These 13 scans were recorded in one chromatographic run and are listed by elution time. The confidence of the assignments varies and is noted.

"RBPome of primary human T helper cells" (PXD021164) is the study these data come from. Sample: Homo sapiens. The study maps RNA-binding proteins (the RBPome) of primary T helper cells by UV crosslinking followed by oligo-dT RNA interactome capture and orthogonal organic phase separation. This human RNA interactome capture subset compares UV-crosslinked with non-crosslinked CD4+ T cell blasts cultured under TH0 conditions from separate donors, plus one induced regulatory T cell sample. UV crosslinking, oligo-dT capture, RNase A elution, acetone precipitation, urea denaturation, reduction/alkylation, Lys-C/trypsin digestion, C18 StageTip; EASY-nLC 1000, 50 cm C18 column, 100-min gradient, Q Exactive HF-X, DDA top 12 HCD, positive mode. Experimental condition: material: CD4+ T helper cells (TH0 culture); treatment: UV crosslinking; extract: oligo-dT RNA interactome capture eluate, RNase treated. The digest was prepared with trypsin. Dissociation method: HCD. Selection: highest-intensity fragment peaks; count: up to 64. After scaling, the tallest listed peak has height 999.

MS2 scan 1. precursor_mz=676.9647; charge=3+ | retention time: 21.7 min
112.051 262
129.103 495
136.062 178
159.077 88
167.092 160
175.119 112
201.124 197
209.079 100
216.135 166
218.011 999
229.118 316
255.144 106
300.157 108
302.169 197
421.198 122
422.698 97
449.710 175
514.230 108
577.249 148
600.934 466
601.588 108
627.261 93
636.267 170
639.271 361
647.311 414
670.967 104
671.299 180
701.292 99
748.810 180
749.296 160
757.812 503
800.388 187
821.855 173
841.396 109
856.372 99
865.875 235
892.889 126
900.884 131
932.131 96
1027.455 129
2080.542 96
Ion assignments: 175.119 y1, 647.311 y6, 841.396 y7, 421.198 y7²⁺, 449.710 y8²⁺, 1027.455 y9, 514.230 y9²⁺, 636.267 y11²⁺, 757.812 y13²⁺, 821.855 y14²⁺, 577.249 y15³⁺, 900.884 y16²⁺, 600.934 y16³⁺, 639.271 y17³⁺, 229.118 b2, 300.157 b3, 255.144 y2-NH3, 627.261 y11-H2O²⁺, 748.810 y13-H2O²⁺, 749.296 y13-NH3²⁺, 856.372 y15-H2O²⁺, 201.124 a2, 670.967 precursor-H2O³⁺, 671.299 precursor-NH3³⁺, 159.077 internal-AS, 216.135 internal-SK
Interpretation: IDASKNEEDEGH(+57.02)SNSSPR [0.70]

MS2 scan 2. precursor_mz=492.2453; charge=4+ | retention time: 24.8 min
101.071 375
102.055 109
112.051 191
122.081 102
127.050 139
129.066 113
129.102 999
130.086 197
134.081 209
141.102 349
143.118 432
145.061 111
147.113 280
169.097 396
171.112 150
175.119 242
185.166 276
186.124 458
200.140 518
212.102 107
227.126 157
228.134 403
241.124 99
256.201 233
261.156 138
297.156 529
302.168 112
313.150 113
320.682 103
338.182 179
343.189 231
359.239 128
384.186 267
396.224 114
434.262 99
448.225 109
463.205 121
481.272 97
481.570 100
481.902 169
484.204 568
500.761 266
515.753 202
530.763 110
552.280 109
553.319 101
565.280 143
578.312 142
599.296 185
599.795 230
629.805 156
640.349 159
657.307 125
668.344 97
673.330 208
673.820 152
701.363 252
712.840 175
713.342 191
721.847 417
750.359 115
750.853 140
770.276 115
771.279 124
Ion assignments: 147.113 y1, 261.156 y2, 500.761 y9²⁺, 565.280 y10²⁺, 629.805 y11²⁺, 721.847 y13²⁺, 481.570 y13³⁺, 228.134 b2, 396.224 b4, 130.086 y1-NH3, 712.840 y13-H2O²⁺, 129.102 a1, 200.140 a2, 212.102 internal-GPG, 297.156 internal-PAQ, 313.150 internal-QPS, 384.186 internal-AQPS, 101.071 immonium Q, 102.055 immonium E, 481.902 y13³⁺ iso1, 713.342 y13-H2O²⁺ iso1
Interpretation: (+57.02)-VAPAQPSEEGPGRKDENK [0.60]

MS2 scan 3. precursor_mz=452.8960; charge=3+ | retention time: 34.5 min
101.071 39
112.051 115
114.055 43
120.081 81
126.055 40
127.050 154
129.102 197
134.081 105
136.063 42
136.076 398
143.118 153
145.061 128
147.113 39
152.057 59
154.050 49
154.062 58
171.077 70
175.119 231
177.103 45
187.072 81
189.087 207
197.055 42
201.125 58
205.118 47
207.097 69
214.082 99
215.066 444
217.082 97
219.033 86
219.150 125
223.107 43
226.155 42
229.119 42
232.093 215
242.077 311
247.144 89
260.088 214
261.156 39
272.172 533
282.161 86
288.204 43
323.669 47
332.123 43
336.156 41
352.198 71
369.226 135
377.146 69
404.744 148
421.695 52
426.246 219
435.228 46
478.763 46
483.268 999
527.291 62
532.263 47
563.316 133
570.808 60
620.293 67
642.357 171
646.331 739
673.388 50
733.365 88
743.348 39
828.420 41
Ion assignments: 175.119 y1, 288.204 y2, 642.357 y5, 828.420 y6, 478.763 y7²⁺, 527.291 y8²⁺, 570.808 y9²⁺, 217.082 b2, 189.087 a2, 101.071 immonium Q
Interpretation: SESPKE(+57.02)PEQLR [0.40]

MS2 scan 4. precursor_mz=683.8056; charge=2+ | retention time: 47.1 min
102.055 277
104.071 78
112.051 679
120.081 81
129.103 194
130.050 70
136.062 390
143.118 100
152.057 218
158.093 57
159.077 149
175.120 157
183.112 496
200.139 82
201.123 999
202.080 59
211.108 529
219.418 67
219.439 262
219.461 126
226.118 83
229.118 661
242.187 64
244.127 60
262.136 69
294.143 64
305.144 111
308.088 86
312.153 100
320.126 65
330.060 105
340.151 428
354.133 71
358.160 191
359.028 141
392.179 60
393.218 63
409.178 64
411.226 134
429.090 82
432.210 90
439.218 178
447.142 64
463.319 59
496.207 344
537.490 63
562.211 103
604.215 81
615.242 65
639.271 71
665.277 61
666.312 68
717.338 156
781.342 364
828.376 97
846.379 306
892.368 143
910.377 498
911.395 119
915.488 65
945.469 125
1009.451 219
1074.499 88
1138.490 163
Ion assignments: 262.136 y2, 409.178 y3, 496.207 y4, 781.342 y6, 910.377 y7, 1009.451 y8, 1138.490 y9, 229.118 b2, 358.160 b3, 129.103 y1-H2O, 244.127 y2-H2O, 432.210 y4-CH4SO, 717.338 y6-CH4SO, 846.379 y7-CH4SO, 892.368 y7-H2O, 1074.499 y9-CH4SO, 211.108 b2-H2O, 340.151 b3-H2O, 439.218 b4-H2O, 102.055 a1, 201.123 a2
Interpretation: EVEVEVE(+57.02)SM(+15.99)DK [0.70]

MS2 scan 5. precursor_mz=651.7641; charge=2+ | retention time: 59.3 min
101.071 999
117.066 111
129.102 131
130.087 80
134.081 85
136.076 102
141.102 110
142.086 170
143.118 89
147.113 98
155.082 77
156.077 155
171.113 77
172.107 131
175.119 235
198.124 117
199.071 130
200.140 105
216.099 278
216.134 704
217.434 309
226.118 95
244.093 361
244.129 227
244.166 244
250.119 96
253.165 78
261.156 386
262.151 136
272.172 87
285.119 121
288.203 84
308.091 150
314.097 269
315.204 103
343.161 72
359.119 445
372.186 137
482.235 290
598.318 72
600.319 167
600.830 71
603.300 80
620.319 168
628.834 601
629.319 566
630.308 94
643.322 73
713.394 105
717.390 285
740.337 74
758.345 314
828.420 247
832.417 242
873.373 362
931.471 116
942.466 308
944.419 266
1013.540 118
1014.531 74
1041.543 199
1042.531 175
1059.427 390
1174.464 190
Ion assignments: 175.119 y1, 262.151 y2, 482.235 y4, 758.345 y6, 873.373 y7, 944.419 y8, 1059.427 y9, 1174.464 y10, 244.093 b2, 359.119 b3, 740.337 y6-H2O, 101.071 a1, 216.099 a2, 136.076 immonium Y
Interpretation: (+57.02)-ADDADEFGYSR [0.80]; else AD(+57.02)DADEFGYSR [0.05]

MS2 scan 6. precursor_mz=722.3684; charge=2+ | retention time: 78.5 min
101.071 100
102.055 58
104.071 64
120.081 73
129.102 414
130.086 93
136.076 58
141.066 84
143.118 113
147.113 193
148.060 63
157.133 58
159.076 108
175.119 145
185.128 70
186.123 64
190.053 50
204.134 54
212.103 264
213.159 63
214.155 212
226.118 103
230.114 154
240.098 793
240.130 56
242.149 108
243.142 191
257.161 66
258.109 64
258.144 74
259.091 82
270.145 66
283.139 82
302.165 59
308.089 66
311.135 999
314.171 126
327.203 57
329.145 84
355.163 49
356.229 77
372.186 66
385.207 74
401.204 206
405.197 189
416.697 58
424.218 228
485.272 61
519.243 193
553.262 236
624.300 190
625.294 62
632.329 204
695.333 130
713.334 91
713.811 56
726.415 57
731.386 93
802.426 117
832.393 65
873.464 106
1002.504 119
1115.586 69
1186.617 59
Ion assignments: 148.060 y1, 405.197 y3, 519.243 y4, 632.329 y5, 731.386 y6, 802.426 y7, 873.464 y8, 1002.504 y9, 1115.586 y10, 1186.617 y11, 258.109 b2, 329.145 b3, 713.334 b7, 259.091 y2-H2O, 240.098 b2-H2O, 311.135 b3-H2O, 424.218 b4-H2O, 553.262 b5-H2O, 624.300 b6-H2O, 695.333 b7-H2O, 159.076 a1, 230.114 a2, 157.133 internal-AL-CO, 185.128 internal-AL, 213.159 internal-VL, 242.149 internal-AAV, 258.144 internal-KE, 314.171 internal-ALE, 327.203 internal-VLN, 356.229 internal-LNK, 372.186 internal-NKE, 385.207 internal-AALE, 485.272 internal-LNKE, 102.055 immonium E
Interpretation: E(+57.02)AALEAAVLNKEE [0.65]

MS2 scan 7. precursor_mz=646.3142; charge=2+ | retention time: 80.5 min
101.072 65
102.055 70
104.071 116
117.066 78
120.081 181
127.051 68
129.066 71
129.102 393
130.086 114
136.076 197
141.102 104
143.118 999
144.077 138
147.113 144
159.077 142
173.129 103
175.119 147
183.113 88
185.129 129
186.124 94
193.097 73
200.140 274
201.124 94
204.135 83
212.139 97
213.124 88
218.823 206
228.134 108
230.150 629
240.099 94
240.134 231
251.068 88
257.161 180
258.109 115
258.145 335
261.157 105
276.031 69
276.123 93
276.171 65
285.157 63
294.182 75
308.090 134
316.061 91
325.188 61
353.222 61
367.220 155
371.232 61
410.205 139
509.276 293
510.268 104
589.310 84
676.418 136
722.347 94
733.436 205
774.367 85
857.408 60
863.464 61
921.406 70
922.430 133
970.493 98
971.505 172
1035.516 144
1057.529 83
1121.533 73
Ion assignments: 147.113 y1, 294.182 y2, 774.367 y6, 921.406 y7, 258.145 b2, 371.232 b3, 129.102 y1-H2O, 130.086 y1-NH3, 276.171 y2-H2O, 857.408 y7-CH4SO, 970.493 y8-CH4SO, 1057.529 y9-CH4SO, 240.134 b2-H2O, 353.222 b3-H2O, 143.118 a1, 230.150 a2, 102.055 immonium E, 120.081 immonium F, 136.076 immonium Y
Interpretation: (+57.02)-ISIM(+15.99)TYSEFK [0.70]

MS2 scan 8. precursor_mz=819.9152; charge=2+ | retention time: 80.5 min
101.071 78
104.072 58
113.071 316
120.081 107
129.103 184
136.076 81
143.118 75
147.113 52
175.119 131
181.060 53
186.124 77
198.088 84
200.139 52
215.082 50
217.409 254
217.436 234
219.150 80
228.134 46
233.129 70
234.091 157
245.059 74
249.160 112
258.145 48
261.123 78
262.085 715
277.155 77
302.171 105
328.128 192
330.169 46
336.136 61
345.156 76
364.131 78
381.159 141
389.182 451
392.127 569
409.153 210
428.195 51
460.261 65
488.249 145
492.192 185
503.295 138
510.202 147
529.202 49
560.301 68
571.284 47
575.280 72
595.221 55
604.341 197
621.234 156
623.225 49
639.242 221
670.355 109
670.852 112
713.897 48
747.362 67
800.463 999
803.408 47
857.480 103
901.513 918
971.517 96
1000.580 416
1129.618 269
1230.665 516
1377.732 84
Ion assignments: 175.119 y1, 503.295 y5, 604.341 y6, 800.463 y8, 901.513 y9, 1000.580 y10, 1129.618 y11, 1230.665 y12, 1377.732 y13, 262.085 b2, 409.153 b3, 510.202 b4, 639.242 b5, 198.088 b2-CH4SO, 345.156 b3-CH4SO, 492.192 b4-H2O, 621.234 b5-H2O, 234.091 a2, 381.159 a3, 258.145 internal-VTG, 330.169 internal-TEV, 120.081 immonium F
Interpretation: (+57.02)-M(+15.99)GFTEVTPVTGASLR [0.70]

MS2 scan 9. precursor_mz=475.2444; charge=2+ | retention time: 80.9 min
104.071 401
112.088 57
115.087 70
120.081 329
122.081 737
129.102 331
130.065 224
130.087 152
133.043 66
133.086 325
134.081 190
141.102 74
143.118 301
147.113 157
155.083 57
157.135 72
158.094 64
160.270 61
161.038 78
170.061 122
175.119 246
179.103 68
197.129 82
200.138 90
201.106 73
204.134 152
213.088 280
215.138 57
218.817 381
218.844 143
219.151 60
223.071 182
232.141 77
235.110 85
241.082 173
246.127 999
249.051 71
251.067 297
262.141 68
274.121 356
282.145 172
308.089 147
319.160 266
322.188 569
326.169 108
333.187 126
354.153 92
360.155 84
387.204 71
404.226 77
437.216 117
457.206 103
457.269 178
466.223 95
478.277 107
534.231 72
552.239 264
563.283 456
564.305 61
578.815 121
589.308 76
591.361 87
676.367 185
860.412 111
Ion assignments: 147.113 y1, 319.160 y2, 466.223 y3, 563.283 y4, 282.145 y4²⁺, 676.367 y5, 274.121 b2, 387.204 b3, 129.102 y1-H2O, 130.087 y1-NH3, 133.043 a1, 246.127 a2, 120.081 immonium F
Interpretation: C(+57.02)ILPFD(+57.02)K [0.75]

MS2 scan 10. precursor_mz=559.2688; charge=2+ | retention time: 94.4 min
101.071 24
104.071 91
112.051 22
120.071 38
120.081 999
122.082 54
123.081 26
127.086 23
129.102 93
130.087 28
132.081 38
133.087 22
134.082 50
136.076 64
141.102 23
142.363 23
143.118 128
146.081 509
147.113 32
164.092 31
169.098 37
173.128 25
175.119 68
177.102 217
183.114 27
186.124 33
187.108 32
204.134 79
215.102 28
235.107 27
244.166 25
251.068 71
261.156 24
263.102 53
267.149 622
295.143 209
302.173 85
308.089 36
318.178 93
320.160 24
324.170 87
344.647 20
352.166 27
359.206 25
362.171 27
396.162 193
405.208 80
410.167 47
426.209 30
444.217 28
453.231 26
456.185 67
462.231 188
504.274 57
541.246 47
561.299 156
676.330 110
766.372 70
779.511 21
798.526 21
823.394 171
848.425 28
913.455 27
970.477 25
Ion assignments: 204.134 y1, 318.178 y2, 405.208 y3, 462.231 y4, 561.299 y5, 676.330 y6, 823.394 y7, 295.143 b2, 186.124 y1-H2O, 187.108 y1-NH3, 444.217 y4-H2O, 267.149 a2, 215.102 internal-DV, 235.107 internal-FD-CO, 263.102 internal-FD, 362.171 internal-FDV, 120.081 immonium F
Interpretation: FFFDVGSNK(+57.02) [0.50]

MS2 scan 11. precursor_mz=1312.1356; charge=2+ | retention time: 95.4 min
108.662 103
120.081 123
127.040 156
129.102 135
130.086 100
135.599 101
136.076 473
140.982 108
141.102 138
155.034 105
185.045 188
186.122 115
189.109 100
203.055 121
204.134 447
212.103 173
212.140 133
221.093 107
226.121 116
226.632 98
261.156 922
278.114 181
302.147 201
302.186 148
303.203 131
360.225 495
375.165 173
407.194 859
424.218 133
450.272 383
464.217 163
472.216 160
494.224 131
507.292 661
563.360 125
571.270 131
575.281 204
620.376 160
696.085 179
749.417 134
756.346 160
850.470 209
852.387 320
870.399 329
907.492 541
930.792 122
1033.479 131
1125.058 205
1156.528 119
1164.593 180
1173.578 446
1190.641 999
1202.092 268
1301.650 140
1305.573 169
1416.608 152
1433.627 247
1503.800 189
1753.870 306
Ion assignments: 204.134 y2, 303.203 y3, 450.272 y4, 563.360 y5, 749.417 y6, 850.470 y7, 907.492 y8, 1190.641 y11, 1503.800 y14, 1753.870 y16, 1125.058 y21²⁺, 1173.578 y22²⁺, 1202.092 y23²⁺, 221.093 b2, 278.114 b3, 375.165 b4, 472.216 b5, 870.399 b9, 1033.479 b10, 1305.573 b13, 1433.627 b14, 129.102 y1-H2O, 130.086 y1-NH3, 186.122 y2-H2O, 1301.650 y12-NH3, 1164.593 y22-H2O²⁺, 852.387 b9-H2O, 1416.608 b14-NH3, 212.103 internal-GGP, 407.194 internal-PPPD, 494.224 internal-PPPDS, 120.081 immonium F, 136.076 immonium Y
Interpretation: YGGPPPDSVYSGQQPSVGTE(+57.02)IFVGK [0.55]

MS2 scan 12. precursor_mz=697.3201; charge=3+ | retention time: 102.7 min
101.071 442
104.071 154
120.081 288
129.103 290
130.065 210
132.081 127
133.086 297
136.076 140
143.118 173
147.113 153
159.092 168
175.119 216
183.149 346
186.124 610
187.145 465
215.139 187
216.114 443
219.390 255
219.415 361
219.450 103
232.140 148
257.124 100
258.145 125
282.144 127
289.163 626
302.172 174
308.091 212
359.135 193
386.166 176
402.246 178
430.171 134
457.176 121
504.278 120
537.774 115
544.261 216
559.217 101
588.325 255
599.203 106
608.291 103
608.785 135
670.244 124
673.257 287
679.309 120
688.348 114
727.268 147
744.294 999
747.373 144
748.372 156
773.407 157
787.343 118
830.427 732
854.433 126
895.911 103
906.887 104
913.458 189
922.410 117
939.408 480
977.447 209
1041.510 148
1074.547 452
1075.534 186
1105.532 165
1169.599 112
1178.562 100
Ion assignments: 175.119 y1, 232.140 y2, 289.163 y3, 402.246 y4, 588.325 y5, 773.407 y7, 830.427 y8, 1105.532 y10, 359.135 b2, 430.171 b3, 559.217 b4, 673.257 b5, 744.294 b6, 913.458 y9-CH4SO, 608.785 y11-NH3²⁺, 727.268 b6-NH3, 216.114 a1, 386.166 internal-AENA, 101.071 immonium Q, 159.092 immonium W
Interpretation: (+57.02)-WDAENAIQQM(+15.99)GGQWLGGR [0.70]

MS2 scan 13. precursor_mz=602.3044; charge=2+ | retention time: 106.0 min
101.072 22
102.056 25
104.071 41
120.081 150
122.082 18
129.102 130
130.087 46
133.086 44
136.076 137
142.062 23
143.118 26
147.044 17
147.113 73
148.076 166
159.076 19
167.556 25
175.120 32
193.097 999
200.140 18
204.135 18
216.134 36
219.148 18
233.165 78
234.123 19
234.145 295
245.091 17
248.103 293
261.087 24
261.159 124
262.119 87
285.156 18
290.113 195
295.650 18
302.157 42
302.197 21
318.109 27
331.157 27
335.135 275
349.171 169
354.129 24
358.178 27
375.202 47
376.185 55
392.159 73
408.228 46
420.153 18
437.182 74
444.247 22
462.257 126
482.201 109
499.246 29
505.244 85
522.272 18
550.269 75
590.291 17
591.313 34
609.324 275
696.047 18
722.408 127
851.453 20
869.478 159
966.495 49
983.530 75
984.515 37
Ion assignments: 147.113 y1, 234.145 y2, 349.171 y3, 462.257 y4, 609.324 y5, 722.408 y6, 869.478 y7, 335.135 b2, 482.201 b3, 129.102 y1-H2O, 130.087 y1-NH3, 216.134 y2-H2O, 331.157 y3-H2O, 444.247 y4-H2O, 591.313 y5-H2O, 966.495 y8-NH3, 318.109 b2-NH3, 193.097 a1, 233.165 internal-FL-CO, 234.123 internal-NF-CO, 261.159 internal-FL, 262.119 internal-NF, 375.202 internal-NFL, 376.185 internal-FLD, 408.228 internal-FLF, 522.272 internal-NFLF, 120.081 immonium F, 136.076 immonium Y
Interpretation: (+57.02)-YNFLFLDSK [0.70]